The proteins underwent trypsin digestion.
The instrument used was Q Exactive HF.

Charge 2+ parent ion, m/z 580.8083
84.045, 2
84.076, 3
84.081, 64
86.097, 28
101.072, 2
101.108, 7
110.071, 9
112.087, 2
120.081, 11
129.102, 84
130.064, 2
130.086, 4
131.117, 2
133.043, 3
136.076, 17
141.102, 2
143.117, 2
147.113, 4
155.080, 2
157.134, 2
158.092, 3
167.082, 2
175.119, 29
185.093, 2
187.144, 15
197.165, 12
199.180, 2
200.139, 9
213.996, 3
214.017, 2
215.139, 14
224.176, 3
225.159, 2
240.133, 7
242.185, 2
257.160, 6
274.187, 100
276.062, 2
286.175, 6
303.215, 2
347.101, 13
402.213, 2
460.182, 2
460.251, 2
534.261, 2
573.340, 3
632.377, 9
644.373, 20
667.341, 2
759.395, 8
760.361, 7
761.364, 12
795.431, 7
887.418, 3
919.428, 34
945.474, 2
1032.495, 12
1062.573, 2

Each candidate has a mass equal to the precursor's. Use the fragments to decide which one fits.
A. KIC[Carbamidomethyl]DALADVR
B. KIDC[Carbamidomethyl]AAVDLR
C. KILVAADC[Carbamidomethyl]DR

Selected: A, KIC[Carbamidomethyl]DALADVR. Matching the b and y ions to the spectrum gives 11 for A, 6 for B and 4 for C.

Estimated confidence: near certain
Marked peaks: imm K-NH3 (84.081), imm L/I (86.097), a1 (101.108), imm R-NH3 (112.087), imm C(cam) (133.043), y1-NH3 (158.092), y1 (175.119), b2-H2O (224.176), b2-NH3 (225.159), b2 (242.185), y2-NH3 (257.160), y2 (274.187), C[Carbamidomethyl]D internal (276.062), C[Carbamidomethyl]DA internal (347.101), b3 (402.213), IC[Carbamidomethyl]DA internal (460.182), y4 (460.251), y5 (573.340), y6 (644.373), y7 (759.395), b8 (887.418), y8 (919.428), y9 (1032.495)